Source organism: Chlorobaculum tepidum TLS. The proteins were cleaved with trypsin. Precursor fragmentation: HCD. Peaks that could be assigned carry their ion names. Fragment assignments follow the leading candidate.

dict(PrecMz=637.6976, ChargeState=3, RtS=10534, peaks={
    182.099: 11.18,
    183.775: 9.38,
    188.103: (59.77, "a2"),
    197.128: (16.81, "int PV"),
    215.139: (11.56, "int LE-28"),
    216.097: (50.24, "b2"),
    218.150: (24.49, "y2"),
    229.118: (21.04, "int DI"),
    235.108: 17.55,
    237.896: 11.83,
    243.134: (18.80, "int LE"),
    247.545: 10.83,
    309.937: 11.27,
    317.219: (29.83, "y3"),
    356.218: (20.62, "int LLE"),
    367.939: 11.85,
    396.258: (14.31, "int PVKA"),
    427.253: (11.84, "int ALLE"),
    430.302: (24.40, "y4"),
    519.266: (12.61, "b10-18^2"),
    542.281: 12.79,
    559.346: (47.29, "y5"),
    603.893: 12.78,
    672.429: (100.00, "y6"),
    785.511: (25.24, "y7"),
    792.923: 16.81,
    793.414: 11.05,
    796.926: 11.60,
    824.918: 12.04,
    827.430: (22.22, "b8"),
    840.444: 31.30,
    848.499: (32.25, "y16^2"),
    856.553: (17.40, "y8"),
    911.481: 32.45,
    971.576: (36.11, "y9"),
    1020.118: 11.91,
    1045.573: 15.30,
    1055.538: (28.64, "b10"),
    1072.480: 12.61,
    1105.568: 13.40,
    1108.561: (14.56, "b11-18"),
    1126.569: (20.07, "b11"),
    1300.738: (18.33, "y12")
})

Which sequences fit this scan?
NTPVKATDIDALLELVAK (high, 99%)

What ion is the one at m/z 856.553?
The ion y8 accounts for m/z 856.553: the last 8 residues (ALLELVAK), charge 1+.

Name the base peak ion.
You are looking at y6 at m/z 672.429, which corresponds to the last 6 residues (LELVAK), charge 1+.

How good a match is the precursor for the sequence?
Calc. m/z 637.6981, error -0.8 ppm.

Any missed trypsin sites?
The sequence shows 1: after K5.